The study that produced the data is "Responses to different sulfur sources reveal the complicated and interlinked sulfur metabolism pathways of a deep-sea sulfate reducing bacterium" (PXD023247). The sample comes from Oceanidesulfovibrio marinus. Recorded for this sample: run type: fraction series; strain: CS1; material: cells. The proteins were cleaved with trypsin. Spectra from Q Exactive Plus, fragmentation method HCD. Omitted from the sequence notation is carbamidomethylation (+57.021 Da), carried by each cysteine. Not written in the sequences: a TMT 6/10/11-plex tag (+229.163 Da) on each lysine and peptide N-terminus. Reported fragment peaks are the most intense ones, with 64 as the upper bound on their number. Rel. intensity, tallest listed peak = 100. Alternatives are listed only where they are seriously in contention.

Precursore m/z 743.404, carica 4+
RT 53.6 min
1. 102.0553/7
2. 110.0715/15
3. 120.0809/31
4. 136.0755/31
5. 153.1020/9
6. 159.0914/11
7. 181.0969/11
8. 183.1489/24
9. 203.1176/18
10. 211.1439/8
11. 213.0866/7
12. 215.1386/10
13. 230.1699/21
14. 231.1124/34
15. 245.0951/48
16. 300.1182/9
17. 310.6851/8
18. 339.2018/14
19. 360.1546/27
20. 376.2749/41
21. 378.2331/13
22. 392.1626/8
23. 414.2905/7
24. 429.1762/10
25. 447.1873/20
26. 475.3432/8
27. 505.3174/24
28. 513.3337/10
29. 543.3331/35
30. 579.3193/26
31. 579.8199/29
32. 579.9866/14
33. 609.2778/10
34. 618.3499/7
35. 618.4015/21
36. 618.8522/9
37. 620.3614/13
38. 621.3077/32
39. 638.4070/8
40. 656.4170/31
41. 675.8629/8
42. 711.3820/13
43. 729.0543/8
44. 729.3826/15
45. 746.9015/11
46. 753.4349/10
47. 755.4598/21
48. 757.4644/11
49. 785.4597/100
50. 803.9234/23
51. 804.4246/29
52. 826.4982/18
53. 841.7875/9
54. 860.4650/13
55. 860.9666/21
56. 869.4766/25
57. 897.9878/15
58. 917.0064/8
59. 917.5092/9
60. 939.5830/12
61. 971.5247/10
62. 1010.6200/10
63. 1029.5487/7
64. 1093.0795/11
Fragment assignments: y1 376.2749 | y2 505.3174 | y3 618.4015 | y4 755.4598 | y4^2 378.2331 | y5 826.4982 | y6 939.5830 | y7 1010.6200 | y13^2 869.4766 | y13^3 579.9866 | y14^2 897.9878 | y15^2 971.5247 | y17^3 729.3826 | b2 414.2905 | b3 543.3331 | b4 656.4170 | b5 785.4597 | b7 1029.5487 | y13-18^2 860.4650 | y13-17^2 860.9666 | b4-18 638.4070 | a5 757.4644 | int PM[Oxidation] 245.0951 | int PM[Oxidation]F 392.1626 | Imm-E 102.0553 | Imm-H 110.0715 | Imm-F 120.0809 | Imm-W 159.0914 | cleaved tag 230.1699
Proposed sequence: ALEIEPM[Oxidation]FGPAW[Dioxidation]NNLALAHLEK [likely, 80%]; else something else [unlikely, 20%]